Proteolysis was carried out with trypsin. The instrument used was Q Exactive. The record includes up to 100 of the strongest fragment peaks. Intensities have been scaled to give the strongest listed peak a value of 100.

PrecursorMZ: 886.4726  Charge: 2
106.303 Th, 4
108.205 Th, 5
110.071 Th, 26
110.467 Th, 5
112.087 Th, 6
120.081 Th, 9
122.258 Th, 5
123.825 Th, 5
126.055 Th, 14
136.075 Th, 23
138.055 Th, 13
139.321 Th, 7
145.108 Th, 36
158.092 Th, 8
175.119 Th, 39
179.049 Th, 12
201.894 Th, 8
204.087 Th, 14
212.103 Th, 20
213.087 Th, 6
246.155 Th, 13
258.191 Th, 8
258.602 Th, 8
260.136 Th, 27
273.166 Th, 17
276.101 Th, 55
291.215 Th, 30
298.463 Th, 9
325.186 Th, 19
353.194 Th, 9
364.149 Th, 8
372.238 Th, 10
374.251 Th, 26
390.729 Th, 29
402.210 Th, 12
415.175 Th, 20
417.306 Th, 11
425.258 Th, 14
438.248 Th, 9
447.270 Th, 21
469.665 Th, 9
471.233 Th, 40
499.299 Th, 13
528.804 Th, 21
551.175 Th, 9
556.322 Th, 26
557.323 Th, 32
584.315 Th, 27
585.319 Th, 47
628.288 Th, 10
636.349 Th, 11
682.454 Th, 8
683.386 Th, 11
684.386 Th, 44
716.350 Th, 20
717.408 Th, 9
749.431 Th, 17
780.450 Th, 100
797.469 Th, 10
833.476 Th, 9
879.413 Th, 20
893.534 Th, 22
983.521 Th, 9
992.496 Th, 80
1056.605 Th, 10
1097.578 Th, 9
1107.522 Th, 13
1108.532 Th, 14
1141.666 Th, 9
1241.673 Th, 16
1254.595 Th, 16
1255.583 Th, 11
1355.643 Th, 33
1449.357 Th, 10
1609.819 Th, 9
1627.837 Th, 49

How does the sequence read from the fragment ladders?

The precursor sits at m/z 886.4726 with charge 2+, so the neutral mass is 1770.931 Da.

y series (read from the C-terminus; start 19.018, water plus a proton):
y1 179.049: +160.031 = C(+57.02)
y2 276.101: +97.052 = P
y(n) 716.350: +440.249 = an unassigned stretch
y(n) 879.413: +163.063 = Y
y(n) 992.496: +113.083 = L/I
y(n) 1107.522: +115.026 = D
y(n) 1254.595: +147.073 = F
y(n) 1355.643: +101.048 = T
Final y -> MH+: 416.29 = K(+144.10) with the terminal +144.10

b ladder, starting at 1.007 for a proton, read from the N-terminus:
b1 417.306: +416.299 = K(+144.10) with the terminal +144.10
b(n) 780.450: +363.144 = an unassigned stretch
b(n) 893.534: +113.084 = L/I
b(n) 1056.605: +163.071 = Y
b(n) 1241.673: +185.068 = maybe A + N, or G + Q; order not shown

The complement of y 276.101 lies 255.17 from b 1241.673: maybe R + V; order not shown

Sequence with mass gaps: [iTRAQ4plex]-K[iTRAQ4plex]TFDLY(185.068 Da)(255.17 Da)PC[Carbamidomethyl]. I and L are not distinguished.

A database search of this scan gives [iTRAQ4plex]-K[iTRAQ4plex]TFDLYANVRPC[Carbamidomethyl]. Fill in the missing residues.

185.068 Da is AN, whose residues add up to 185.080.
255.17 Da is VR, whose residues add up to 255.170.
Peptide mass: 1770.933 Da (calculated).

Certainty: firm
Fragment matches: 179.049 -> y1, 276.101 -> y2, 716.350 -> y6, 879.413 -> y7, 992.496 -> y8, 1107.522 -> y9, 1254.595 -> y10, 1355.643 -> y11, 417.306 -> b1, 780.450 -> b4, 893.534 -> b5, 1056.605 -> b6, 528.804 -> b6^2, 1241.673 -> b8, 415.175 -> y3-17, 628.288 -> y5-17, 364.149 -> int. TFD, 112.087 -> imm(R-17), 120.081 -> imm(F), 136.075 -> imm(Y), 145.108 -> intact tag, 1108.532 -> y9 M+1